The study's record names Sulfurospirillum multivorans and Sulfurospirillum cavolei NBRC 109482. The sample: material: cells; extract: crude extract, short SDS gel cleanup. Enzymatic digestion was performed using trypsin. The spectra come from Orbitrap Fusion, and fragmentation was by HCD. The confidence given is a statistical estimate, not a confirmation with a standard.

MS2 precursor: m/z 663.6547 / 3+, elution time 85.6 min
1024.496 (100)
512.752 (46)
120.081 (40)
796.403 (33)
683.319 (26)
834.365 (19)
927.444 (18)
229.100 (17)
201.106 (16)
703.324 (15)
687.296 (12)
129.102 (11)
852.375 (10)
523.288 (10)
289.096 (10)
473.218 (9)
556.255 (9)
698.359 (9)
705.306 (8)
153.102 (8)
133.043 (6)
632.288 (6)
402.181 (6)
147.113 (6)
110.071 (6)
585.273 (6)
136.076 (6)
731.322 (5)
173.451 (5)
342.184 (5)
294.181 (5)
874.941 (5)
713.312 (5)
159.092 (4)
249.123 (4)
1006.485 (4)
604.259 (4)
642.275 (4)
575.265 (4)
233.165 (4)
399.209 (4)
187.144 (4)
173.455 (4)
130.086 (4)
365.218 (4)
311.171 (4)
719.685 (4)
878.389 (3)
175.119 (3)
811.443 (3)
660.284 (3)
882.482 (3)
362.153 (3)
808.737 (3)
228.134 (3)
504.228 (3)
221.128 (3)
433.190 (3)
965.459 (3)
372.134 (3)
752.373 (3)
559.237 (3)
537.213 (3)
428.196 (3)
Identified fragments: 147.113: y1 +K | 294.181: y2 +F | 365.218: y3 +A | 523.288: y5 +GT | 683.319: y6 +C[Carbamidomethyl] | 796.403: y7 +I | 927.444: y8 +M | 1024.496: y9 +P | 512.752: y9++ | 289.096: b3 +AGC[Carbamidomethyl] | 402.181: b4 +L | 473.218: b5 +A | 604.259: b6 +M | 705.306: b7 +T | 852.375: b8 +F | 965.459: b9 +I | 129.102: y1-H2O | 130.086: y1-NH3 | 1006.485: y9-H2O | 687.296: b7-H2O | 834.365: b8-H2O | 201.106: int PM-CO | 221.128: int TF-CO | 229.100: int PM | 249.123: int TF | 342.184: int IPM | 559.237: int PMIC[Carbamidomethyl]G | 660.284: int PMIC[Carbamidomethyl]GT | 120.081: immonium F | 133.043: immonium C(cam)
Best hit: AGC[Carbamidomethyl]LAMTFIPMIC[Carbamidomethyl]GTAFK
Confidence in the match: 99%
Not ruled out: none in contention
Formula: C88H141N21O23S4; Monoisotopic mass: 1987.9392 Da; Backbone bonds with an ion: 14 of 17; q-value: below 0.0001; From protein: Elongation factor G (fusA, A0AA86AJA1); Protein positions: 248-265; Precursor neutral mass: 1987.942 Da